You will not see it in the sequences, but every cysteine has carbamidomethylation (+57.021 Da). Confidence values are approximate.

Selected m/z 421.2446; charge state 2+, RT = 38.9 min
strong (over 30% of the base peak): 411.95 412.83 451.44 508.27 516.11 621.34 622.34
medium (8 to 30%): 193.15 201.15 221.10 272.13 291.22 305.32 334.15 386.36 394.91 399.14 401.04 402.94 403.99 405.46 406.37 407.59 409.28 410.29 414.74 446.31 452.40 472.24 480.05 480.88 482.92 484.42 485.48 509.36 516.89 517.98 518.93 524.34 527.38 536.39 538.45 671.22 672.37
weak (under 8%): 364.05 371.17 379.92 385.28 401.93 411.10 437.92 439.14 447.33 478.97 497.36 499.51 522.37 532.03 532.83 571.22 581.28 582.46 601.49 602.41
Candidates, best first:
1. GYLVYVK (80%)
2. something else (20%)
Neutral mass: 840.475 Da
Identified fragments:
m/z 193.15: a2
m/z 221.10: b2
m/z 334.15: b3
m/z 409.28: y3
m/z 411.95: parent-H2O²⁺
m/z 508.27: y4
m/z 509.36: y4 isotope
m/z 621.34: y5
m/z 622.34: y5 isotope

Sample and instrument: Organism of origin: Mus musculus. Recorded for this sample: material: pulmonary artery smooth muscle cells; genotype: BMPR2 mutant, PERK conditional knockout; treatment: hypoxia. Digestion enzyme: trypsin. The measurements were made on Orbitrap Fusion ETD. Fragment tolerance: 0.5 m/z.